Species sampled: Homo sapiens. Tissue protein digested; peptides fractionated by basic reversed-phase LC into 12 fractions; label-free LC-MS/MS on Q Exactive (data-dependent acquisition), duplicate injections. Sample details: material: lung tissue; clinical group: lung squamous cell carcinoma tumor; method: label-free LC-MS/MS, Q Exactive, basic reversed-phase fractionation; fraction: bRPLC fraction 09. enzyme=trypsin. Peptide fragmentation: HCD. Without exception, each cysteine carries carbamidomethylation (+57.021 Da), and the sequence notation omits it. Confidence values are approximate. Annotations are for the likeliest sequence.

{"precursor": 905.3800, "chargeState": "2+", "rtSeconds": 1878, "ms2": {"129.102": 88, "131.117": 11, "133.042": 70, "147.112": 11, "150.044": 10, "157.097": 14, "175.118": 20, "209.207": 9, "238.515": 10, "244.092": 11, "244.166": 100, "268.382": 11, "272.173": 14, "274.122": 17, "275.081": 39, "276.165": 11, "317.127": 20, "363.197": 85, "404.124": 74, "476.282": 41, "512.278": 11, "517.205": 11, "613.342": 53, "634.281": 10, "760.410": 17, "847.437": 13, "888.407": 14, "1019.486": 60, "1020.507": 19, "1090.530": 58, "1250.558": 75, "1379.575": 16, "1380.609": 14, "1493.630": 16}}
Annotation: y(1) at 175.118; y(2) at 276.165; y(3) at 363.197; y(4) at 476.282; y(5) at 613.342; y(6) at 760.410; y(7) at 847.437; y(9) at 1019.486; y(10) at 1090.530; y(11) at 1250.558; y(12) at 1379.575; y(13) at 1493.630; b(1) at 157.097; b(2) at 317.127; a(1) at 129.102; internal-NE at 244.092; internal-CN at 275.081; internal-CNE at 404.124; imm C(cam) at 133.042
Assignment: (+43.01)-LCNECADGSFHLSTR
Certainty: probable, 90%
Modified residues: carbamylation on the N-terminus
Formula: C72H112N24O27S2
Calculated mass: 1808.7570 Da
Precursor error: -6.4 ppm
Matched intensity: 74%
Backbone bonds with an ion: 13 of 14
Protein match: Basement membrane-specific heparan sulfate proteoglycan core protein (HSPG2, P98160)
Taxon: Homo sapiens
Neutral mass: 1808.745 Da